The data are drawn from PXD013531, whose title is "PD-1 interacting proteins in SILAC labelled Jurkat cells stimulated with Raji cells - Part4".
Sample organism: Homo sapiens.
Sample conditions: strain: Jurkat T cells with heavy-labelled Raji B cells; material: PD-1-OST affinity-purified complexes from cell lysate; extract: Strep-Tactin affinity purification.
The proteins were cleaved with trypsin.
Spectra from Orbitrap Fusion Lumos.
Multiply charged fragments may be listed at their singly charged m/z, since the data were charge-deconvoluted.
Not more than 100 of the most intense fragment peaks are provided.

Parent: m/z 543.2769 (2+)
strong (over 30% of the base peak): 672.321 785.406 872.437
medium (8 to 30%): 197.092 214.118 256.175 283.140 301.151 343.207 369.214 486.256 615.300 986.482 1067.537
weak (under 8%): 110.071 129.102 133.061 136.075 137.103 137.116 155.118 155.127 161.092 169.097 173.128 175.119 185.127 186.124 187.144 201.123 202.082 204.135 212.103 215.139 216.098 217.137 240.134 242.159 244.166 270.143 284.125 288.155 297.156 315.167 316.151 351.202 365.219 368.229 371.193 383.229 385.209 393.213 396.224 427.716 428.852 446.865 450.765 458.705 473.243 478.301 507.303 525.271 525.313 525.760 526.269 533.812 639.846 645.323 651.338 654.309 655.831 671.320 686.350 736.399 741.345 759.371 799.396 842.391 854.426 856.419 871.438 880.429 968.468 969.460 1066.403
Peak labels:
173.13 internal-SL-28
185.13 y1
186.12 a2
197.09 b2-17
201.12 internal-SL
202.08 internal-NS
214.12 b2
283.14 b3-18
284.13 b3-17
297.16 internal-NSL-18
301.15 b3
315.17 internal-NSL
385.21 y3
396.22 b4-18
427.72 y8-18^2+
486.26 y4
615.30 y5
654.31 y6-18
672.32 y6
785.41 y7
854.43 y8-18
872.44 y8
968.47 y9-18
969.46 y9-17
986.48 y9
Possible identities: {"VNSLGETAER(+10)": 0.99}
Elemental formula: C37[13C]6H74N10[15N]4O18
Calculated monoisotopic mass: 1084.5388 Da
Mass error: +0.4 ppm
Matched intensity: 66%
Organism: Homo sapiens
Residues whose order the peaks leave open: A8-E9